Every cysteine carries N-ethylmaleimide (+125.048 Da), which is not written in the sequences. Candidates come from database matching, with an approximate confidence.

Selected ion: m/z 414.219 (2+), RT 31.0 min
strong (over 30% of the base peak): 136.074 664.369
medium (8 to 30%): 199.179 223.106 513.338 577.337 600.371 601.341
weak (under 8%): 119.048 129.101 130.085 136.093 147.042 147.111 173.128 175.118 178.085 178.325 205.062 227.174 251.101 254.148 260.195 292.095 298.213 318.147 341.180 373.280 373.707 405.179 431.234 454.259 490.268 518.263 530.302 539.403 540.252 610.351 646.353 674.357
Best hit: YSGM(ox)LLK, confident, 99%
Modified residues: oxidation on M4; Chemical formula: C37H62N8O11S; Calculated monoisotopic mass: 826.4259 Da; Intensity explained: 80%; Observed mass: 826.423 Da
Peak annotations: 129.10: y1-H2O, 130.09: y1-NH3, 136.07: imm. Y, 147.11: y1, 199.18: internal LL-CO, 205.06: internal GM(ox), 223.11: a2, 227.17: internal LL, 251.10: b2, 260.20: y2, 292.10: internal SGM(ox), 318.15: internal GM(ox)L, 373.28: y3, 405.18: internal SGM(ox)L, 513.34: y5-CH4SO, 577.34: y5, 600.37: y6-CH4SO, 646.35: y6-H2O, 664.37: y6

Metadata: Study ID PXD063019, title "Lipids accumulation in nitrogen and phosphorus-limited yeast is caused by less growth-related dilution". The study's record names Yarrowia lipolytica and Rhodotorula toruloides. Sample conditions: strain: IFO0880; material: cells; method: label-free data-dependent acquisition, Orbitrap Fusion Lumos. Digestion protease: trypsin. Fragmentation used: HCD.